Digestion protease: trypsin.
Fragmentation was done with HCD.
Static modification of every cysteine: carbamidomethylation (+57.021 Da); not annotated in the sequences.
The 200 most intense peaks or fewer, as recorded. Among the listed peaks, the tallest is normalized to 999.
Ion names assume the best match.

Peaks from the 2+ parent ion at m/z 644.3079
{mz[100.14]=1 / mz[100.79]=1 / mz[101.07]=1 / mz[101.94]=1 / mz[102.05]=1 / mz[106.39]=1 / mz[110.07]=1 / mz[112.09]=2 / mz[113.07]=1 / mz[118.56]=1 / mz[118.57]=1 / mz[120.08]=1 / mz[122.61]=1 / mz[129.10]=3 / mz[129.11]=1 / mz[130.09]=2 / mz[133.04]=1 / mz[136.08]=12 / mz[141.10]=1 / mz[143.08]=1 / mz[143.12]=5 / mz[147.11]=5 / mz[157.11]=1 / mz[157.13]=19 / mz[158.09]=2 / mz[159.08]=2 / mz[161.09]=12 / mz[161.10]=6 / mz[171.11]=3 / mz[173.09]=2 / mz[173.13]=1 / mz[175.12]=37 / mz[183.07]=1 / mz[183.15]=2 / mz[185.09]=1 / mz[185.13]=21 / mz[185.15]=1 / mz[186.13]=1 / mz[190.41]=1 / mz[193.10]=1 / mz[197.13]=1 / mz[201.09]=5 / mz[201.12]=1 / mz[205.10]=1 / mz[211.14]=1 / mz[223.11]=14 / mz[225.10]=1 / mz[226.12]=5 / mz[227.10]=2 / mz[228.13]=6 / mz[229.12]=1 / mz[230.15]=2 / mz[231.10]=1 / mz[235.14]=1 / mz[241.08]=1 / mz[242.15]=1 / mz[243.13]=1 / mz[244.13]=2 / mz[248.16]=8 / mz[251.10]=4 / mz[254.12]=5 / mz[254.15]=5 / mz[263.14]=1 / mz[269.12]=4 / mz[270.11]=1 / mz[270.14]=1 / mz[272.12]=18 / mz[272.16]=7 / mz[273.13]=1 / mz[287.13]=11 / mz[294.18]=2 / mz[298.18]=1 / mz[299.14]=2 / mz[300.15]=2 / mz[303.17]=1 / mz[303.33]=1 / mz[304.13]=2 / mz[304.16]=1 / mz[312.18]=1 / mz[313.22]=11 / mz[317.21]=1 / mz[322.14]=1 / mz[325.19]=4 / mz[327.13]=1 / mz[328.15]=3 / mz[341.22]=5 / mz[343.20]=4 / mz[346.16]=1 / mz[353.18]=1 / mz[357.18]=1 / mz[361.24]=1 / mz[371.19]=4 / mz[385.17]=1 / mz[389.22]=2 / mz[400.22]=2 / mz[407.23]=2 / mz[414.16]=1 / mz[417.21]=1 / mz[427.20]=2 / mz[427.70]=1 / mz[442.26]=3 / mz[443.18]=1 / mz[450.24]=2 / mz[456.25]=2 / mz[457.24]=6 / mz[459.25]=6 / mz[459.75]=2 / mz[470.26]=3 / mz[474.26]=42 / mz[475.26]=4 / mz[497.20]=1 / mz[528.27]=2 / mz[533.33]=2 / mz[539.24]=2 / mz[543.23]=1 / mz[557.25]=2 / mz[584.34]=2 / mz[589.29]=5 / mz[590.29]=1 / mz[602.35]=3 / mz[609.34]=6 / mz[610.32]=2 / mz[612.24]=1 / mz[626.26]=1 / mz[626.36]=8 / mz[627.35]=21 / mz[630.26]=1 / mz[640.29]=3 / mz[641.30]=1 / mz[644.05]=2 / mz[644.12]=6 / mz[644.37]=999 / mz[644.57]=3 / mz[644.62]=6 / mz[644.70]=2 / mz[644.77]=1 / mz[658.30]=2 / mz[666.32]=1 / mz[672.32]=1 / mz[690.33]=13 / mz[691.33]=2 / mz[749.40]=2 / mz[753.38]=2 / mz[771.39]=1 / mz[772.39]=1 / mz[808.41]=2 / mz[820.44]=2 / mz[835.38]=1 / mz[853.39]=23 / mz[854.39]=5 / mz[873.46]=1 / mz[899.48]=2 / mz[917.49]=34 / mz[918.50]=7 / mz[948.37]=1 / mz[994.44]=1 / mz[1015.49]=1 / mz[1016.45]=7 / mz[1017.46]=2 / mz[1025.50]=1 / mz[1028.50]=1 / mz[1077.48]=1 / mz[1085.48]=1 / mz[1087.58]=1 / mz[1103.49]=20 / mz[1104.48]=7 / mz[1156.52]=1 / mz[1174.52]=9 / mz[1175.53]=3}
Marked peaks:
mz,ion
147.11,y1
248.16,y2
474.26,y4
589.29,y5
690.33,y6
853.39,y7
427.20,y7++
1016.45,y8
1103.49,y9
1174.52,y10
185.13,b2
272.16,b3
129.10,y1-H2O
130.09,y1-NH3
230.15,y2-H2O
456.25,y4-H2O
672.32,y6-H2O
835.38,y7-H2O
1085.48,y9-H2O
1156.52,y10-H2O
254.15,b3-H2O
417.21,b4-H2O
157.13,a2
304.13,int ASY-H2O
322.14,int ASY
328.15,int PET
414.16,int SYY
443.18,int TDPE
102.05,immonium E
136.08,immonium Y
186.13,b2 13C
427.70,y7++ 13C
475.26,y4 13C
590.29,y5 13C
691.33,y6 13C
854.39,y7 13C
1104.48,y9 13C
1175.53,y10 13C
Candidate: IASYYTDPETK
Reliability: high, 99%
Mass error: -1.4 ppm; Share of listed intensity explained: 15%; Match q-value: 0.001; Measured neutral mass: 1286.601 Da; Residues the ladder does not order: P8-E9